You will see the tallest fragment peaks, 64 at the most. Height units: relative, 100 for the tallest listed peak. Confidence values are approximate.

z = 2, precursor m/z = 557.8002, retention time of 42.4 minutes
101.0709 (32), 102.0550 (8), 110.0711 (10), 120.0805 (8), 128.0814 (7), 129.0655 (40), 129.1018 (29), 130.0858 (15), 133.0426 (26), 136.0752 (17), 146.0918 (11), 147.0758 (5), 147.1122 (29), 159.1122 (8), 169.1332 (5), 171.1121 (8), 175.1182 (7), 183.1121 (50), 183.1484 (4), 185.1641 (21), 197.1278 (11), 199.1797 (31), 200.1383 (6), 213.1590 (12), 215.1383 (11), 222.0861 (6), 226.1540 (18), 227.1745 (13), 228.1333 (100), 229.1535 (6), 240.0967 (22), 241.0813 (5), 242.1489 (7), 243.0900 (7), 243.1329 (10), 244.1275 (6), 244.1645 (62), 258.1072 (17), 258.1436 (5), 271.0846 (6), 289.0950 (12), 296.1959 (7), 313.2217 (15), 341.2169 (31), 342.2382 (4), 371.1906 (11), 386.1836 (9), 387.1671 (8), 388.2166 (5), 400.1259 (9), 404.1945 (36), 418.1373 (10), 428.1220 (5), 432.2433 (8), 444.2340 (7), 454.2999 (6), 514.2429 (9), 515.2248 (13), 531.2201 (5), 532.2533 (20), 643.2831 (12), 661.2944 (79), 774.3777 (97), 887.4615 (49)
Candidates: {"GAVLIEQC[Carbamidomethyl]PK": "99%"}
Modified residues: carbamidomethylation on C8 | Chemical formula: C48H83N13O15S | Matched intensity: 81% | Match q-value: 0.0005 | Observed mass: 1113.586 Da | Stretches of unproven order: G1-A2
What each peak is: 101.0709 is a_2 | 102.0550 is immonium E | 129.0655 is b_2 | 129.1018 is y_1-H2O | 130.0858 is y_1-NH3 | 133.0426 is immonium C(cam) | 147.1122 is y_1 | 171.1121 is internal-AV | 185.1641 is internal-VL-CO | 199.1797 is internal-LI-CO | 200.1383 is a_3 | 213.1590 is internal-VL | 215.1383 is internal-IE-CO | 226.1540 is y_2-H2O | 227.1745 is internal-LI | 228.1333 is b_3 | 240.0967 is internal-EQ-H2O | 243.1329 is internal-IE | 244.1645 is y_2 | 258.1072 is internal-EQ | 289.0950 is internal-QC[Carbamidomethyl] | 313.2217 is a_4 | 341.2169 is b_4 | 371.1906 is internal-IEQ | 386.1836 is y_3-H2O | 387.1671 is y_3-NH3 | 400.1259 is internal-EQC[Carbamidomethyl]-H2O | 404.1945 is y_3 | 418.1373 is internal-EQC[Carbamidomethyl] | 444.2340 is y_7++ | 454.2999 is b_5 | 514.2429 is y_4-H2O | 515.2248 is y_4-NH3 | 531.2201 is internal-IEQC[Carbamidomethyl] | 532.2533 is y_4 | 643.2831 is y_5-H2O | 661.2944 is y_5 | 774.3777 is y_6 | 887.4615 is y_7

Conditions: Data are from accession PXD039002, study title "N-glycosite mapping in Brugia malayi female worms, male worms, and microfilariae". The sample was sourced from Brugia malayi. The study maps N-linked glycosylation sites across the proteome of the filarial parasite Brugia malayi at three host stages: adult female worms, adult male worms and microfilariae. Tryptic peptides were deglycosylated with PNGase F in 18O water, either without enrichment (total) or after Fbs1-GYR enrichment of N-glycopeptides. Each stage sample was a pooled lysate analysed in technical triplicate. Experimental condition: material: microfilariae; time: microfilariae; treatment: PNGase F deglycosylation in 18O water; extract: total tryptic peptides (no enrichment). Peptides were generated by digestion with trypsin. Precursors were fragmented using HCD; instrument: Q Exactive.